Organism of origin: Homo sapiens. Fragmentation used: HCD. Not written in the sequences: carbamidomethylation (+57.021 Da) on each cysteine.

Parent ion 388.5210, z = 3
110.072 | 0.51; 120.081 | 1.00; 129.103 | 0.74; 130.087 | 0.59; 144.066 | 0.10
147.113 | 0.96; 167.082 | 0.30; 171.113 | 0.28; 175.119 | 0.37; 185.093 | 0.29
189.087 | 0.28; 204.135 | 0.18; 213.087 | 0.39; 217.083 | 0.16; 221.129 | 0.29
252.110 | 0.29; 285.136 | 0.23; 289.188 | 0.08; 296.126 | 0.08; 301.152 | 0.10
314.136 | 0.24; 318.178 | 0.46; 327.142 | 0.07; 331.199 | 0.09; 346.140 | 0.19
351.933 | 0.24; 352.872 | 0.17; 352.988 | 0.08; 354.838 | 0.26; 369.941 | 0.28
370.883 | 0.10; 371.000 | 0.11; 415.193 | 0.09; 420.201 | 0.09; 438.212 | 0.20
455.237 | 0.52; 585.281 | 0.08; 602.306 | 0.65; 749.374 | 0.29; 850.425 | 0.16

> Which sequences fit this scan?
TPDTFFHNGK 99%

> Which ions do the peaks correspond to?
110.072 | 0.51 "H immonium"; 120.081 | 1.00 "F immonium"; 129.103 | 0.74 "y1-H2O"; 130.087 | 0.59 "y1-NH3"; 144.066 | 0.10 "none"
147.113 | 0.96 "y1"; 167.082 | 0.30 "none"; 171.113 | 0.28 "a2"; 175.119 | 0.37 "none"; 185.093 | 0.29 "internal PD-CO"
189.087 | 0.28 "internal DT-CO"; 204.135 | 0.18 "y2"; 213.087 | 0.39 "internal PD"; 217.083 | 0.16 "internal DT"; 221.129 | 0.29 "none"
252.110 | 0.29 "internal HN"; 285.136 | 0.23 "internal FH"; 289.188 | 0.08 "none"; 296.126 | 0.08 "b3-H2O"; 301.152 | 0.10 "y3-NH3"
314.136 | 0.24 "b3"; 318.178 | 0.46 "y3"; 327.142 | 0.07 "none"; 331.199 | 0.09 "none"; 346.140 | 0.19 "none"
351.933 | 0.24 "none"; 352.872 | 0.17 "none"; 352.988 | 0.08 "none"; 354.838 | 0.26 "y9+++"; 369.941 | 0.28 "none"
370.883 | 0.10 "none"; 371.000 | 0.11 "none"; 415.193 | 0.09 "none"; 420.201 | 0.09 "none"; 438.212 | 0.20 "y4-NH3"
455.237 | 0.52 "y4"; 585.281 | 0.08 "y5-NH3"; 602.306 | 0.65 "y5"; 749.374 | 0.29 "y6"; 850.425 | 0.16 "y7"